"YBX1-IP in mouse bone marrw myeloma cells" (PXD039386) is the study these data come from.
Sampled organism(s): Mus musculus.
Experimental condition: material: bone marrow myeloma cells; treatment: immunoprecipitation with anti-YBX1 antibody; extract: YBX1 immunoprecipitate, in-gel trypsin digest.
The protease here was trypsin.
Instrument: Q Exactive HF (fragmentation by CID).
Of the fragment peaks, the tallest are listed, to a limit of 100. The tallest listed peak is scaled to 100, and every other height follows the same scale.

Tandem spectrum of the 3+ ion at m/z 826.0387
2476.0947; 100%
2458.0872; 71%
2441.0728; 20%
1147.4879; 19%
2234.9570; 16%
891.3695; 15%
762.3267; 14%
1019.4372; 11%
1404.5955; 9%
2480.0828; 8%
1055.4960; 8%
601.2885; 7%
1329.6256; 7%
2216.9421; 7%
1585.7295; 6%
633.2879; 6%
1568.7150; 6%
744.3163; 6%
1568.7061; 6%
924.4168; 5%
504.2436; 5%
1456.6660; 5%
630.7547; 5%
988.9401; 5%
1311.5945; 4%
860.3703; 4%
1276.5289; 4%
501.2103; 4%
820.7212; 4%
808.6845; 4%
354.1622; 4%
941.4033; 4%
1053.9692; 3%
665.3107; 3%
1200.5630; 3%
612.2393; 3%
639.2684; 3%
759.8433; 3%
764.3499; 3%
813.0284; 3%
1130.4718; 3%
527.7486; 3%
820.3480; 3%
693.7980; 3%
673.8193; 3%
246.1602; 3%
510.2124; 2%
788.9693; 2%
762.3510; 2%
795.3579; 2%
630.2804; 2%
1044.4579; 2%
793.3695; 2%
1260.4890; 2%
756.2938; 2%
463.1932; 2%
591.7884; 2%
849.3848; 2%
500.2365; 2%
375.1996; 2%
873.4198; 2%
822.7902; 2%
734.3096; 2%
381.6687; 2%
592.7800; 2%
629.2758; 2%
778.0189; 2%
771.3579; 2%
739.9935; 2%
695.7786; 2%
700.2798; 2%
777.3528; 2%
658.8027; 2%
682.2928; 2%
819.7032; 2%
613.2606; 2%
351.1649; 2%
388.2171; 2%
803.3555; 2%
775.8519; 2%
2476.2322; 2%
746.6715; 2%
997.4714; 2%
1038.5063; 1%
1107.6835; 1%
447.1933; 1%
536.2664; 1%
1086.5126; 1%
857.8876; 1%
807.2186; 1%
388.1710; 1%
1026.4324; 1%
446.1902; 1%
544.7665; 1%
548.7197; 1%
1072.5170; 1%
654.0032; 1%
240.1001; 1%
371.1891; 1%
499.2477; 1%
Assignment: QLEEEKN(+0.98)SLQEQQEEEEEAR (0.98)
Modified residues: deamidation on N7; Share of listed intensity explained: 59%; Bond coverage: 15 of 19; Precursor neutral mass: 2475.094 Da
Marked peaks: {"246.1602": "y2", "354.1622": "b3-NH3", "371.1891": "b3", "375.1996": "y3", "381.6687": "y6++", "446.1902": "y7++", "500.2365": "b4", "501.2103": "y8-H2O++", "504.2436": "y4", "510.2124": "y8++", "527.7486": "b9-H2O++", "591.7884": "b10-H2O++", "612.2393": "b5-NH3", "629.2758": "b5", "633.2879": "y5", "665.3107": "b11++", "693.7980": "y11-H2O++", "744.3163": "y6-H2O", "762.3267": "y6", "793.3695": "b13++", "820.3480": "prec-NH3+++", "849.3848": "b14-NH3++", "857.8876": "b14++", "860.3703": "y14++", "891.3695": "y7", "924.4168": "y15++", "941.4033": "b8-H2O", "988.9401": "y16++", "1019.4372": "y8", "1044.4579": "y17-H2O++", "1055.4960": "b9-NH3", "1072.5170": "b9", "1130.4718": "y9-NH3", "1147.4879": "y9", "1200.5630": "b10", "1276.5289": "y10", "1311.5945": "b11-H2O", "1329.6256": "b11", "1404.5955": "y11", "1568.7061": "b13-NH3", "1585.7295": "b13", "2216.9421": "y18-H2O", "2234.9570": "y18", "2476.0947": "prec"}